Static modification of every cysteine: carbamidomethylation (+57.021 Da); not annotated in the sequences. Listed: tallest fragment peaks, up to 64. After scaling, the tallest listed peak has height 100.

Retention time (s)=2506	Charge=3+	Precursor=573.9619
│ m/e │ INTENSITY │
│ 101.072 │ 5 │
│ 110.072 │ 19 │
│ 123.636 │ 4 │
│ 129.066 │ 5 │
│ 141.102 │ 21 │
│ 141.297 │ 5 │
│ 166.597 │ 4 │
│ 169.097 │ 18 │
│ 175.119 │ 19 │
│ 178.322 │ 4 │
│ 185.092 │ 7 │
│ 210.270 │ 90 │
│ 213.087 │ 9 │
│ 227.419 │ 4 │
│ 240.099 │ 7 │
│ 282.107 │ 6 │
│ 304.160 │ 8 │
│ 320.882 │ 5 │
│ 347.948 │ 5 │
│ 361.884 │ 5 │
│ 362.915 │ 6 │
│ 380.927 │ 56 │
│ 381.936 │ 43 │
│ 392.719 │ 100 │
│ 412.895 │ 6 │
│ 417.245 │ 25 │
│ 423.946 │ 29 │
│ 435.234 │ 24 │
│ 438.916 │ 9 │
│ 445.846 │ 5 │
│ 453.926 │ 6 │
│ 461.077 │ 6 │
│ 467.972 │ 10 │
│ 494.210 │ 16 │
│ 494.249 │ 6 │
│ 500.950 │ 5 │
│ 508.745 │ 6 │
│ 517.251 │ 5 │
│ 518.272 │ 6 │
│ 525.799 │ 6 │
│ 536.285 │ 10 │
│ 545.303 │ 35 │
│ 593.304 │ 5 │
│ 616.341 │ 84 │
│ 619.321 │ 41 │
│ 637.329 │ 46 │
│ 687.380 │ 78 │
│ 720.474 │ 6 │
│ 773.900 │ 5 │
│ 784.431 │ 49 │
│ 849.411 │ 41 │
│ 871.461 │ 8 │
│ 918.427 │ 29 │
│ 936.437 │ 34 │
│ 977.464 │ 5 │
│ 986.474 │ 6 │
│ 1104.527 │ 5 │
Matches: {"[Acetyl]-AALHTTPDSPAAQLER": 0.99}
Modified residues: acetylation on the N-terminus
Chemical formula: C73H118N22O26
Calculated mass: 1718.8588 Da
Explained intensity: 65%
Species: Homo sapiens
Precursor neutral mass: 1718.864 Da
What each peak is: immonium Q at 101.072, immonium H at 110.072, internal PA-CO at 141.102, internal PA at 169.097, y1 at 175.119, b2 at 185.092, internal PD at 213.087, y2 at 304.160, y7^2+ at 392.719, y3 at 417.245, b4 at 435.234, b10^2+ at 517.251, b5-H2O at 518.272, b5 at 536.285, y4 at 545.303, y5 at 616.341, b6-H2O at 619.321, b6 at 637.329, y6 at 687.380, y7 at 784.431, b8 at 849.411, y8 at 871.461, b9-H2O at 918.427, b9 at 936.437, b11 at 1104.527

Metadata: Species: Homo sapiens. Proteolytic enzyme: trypsin. Method used for fragmentation: HCD.